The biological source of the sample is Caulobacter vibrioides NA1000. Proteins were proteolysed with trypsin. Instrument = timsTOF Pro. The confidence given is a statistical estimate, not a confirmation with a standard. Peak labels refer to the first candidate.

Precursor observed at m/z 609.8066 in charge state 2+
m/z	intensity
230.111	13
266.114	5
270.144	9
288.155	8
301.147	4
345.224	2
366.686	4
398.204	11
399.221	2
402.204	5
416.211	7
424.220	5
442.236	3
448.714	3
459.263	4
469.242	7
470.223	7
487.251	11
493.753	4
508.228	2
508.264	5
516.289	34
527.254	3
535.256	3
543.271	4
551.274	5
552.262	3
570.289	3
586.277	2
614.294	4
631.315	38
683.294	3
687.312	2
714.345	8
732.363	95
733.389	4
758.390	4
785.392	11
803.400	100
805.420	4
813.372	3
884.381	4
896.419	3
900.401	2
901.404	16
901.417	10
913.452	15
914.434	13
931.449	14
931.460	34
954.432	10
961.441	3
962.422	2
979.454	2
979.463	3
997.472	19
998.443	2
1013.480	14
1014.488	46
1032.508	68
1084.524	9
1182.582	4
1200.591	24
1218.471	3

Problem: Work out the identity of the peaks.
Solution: y8 803.40 | y7 732.36 | y10 1032.51 | y10-18 1014.49 | y6 631.32 | y9 931.46 | y5 516.29 | y9-18 913.45 | y9-17 914.43 | int(TQ) 230.11 | y8-18 785.39 | b5 487.25 | b4-18 398.20 | b3-18 270.14 | b3 288.16 | b4 416.21 | b5-18 469.24 | b5-17 470.22 | y8(2+) 402.20 | y6-17 614.29 | y4 459.26 | y7(2+) 366.69 | y4-17 442.24 | b6-18 570.29 | y3 345.22

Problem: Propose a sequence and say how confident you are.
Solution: SVTQATDGNLGR (prob. 99%)

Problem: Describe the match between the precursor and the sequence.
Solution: Since the calculated m/z is 609.8073, the error works out to -1.1 ppm.

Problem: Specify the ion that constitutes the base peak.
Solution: m/z 803.400 is due to y8, that is, the last 8 residues (ATDGNLGR), charge 1+.

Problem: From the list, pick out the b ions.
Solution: b3, b4 and b5.

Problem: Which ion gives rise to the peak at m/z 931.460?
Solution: The identity of the m/z 931.460 peak is y9: the last 9 residues (QATDGNLGR), charge 1+.